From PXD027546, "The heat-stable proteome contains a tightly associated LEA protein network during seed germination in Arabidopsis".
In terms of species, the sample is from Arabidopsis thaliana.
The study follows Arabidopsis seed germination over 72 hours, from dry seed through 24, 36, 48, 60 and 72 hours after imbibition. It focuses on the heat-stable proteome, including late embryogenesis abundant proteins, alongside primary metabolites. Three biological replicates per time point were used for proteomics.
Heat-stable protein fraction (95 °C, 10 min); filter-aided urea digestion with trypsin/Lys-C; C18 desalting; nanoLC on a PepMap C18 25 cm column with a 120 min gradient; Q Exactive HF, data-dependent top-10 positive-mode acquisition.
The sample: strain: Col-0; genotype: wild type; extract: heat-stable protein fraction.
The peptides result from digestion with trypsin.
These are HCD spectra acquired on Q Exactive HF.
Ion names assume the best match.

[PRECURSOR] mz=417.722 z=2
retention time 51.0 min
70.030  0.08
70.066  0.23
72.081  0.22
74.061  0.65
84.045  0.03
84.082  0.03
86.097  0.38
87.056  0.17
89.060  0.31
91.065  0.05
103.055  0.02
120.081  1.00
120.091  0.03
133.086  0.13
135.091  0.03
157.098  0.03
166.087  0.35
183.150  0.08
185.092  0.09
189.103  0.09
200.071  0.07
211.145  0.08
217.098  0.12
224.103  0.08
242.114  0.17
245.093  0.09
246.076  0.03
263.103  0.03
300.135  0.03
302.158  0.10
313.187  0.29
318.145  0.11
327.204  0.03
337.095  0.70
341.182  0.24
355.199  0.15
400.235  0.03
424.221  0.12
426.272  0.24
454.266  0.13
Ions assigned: imm. P at 70.066, imm. V at 72.081, imm. T at 74.061, imm. L/I at 86.097, imm. N at 87.056, imm. F at 120.081, y1 at 166.087, a2 at 183.150, b2 at 211.145, internal-PSG-H2O at 224.103, internal-PSG at 242.114, y2-NH3 at 263.103, a4 at 327.204, internal-PSGV at 341.182, b4 at 355.199, a5 at 426.272, b5 at 454.266
Putative peptide: IPSGVTNF - 50% or another sequence or form - 50%
Measured neutral mass: 833.429 Da